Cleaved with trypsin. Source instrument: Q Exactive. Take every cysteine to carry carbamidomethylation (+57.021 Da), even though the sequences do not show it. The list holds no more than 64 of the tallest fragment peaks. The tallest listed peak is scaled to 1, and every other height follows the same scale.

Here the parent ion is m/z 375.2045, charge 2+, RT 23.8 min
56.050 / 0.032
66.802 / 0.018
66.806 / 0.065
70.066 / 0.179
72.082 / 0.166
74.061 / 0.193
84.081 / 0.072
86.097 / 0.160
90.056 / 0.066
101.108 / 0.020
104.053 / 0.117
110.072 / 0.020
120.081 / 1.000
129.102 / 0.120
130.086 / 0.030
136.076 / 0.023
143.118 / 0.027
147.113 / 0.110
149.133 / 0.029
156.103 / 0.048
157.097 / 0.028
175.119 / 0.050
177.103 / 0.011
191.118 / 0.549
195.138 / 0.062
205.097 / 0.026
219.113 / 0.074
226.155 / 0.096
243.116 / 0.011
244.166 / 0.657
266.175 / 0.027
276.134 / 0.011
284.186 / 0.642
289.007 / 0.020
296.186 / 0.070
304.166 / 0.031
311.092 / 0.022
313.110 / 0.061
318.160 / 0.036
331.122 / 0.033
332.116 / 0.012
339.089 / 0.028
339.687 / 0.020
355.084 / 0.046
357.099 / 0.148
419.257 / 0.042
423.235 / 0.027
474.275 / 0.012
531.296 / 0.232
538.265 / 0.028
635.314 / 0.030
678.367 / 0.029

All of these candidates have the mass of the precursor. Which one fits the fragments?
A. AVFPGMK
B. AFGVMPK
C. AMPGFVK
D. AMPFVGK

Answer: B
Matched b and y ions by option: 3 for A, 8 for B, 3 for C and 3 for D.

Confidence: confident, 99%
Fragment annotation:
* 120.081 = F immonium
* 244.166 = y(2)
* 191.118 = a(2)
* 531.296 = y(5)
* 70.066 = P immonium
* 72.082 = V immonium
* 129.102 = y(1)-H2O
* 104.053 = M immonium
* 147.113 = y(1)
* 226.155 = y(2)-H2O
* 219.113 = b(2)
* 84.081 = K-NH3 immonium
* 304.166 = internal-FGV
* 130.086 = y(1)-NH3
* 678.367 = y(6)
* 157.097 = internal-GV
* 205.097 = internal-FG
* 339.687 = y(6)(2+)
* 101.108 = K immonium
* 474.275 = y(4)
* 177.103 = internal-FG-CO
* 276.134 = b(3)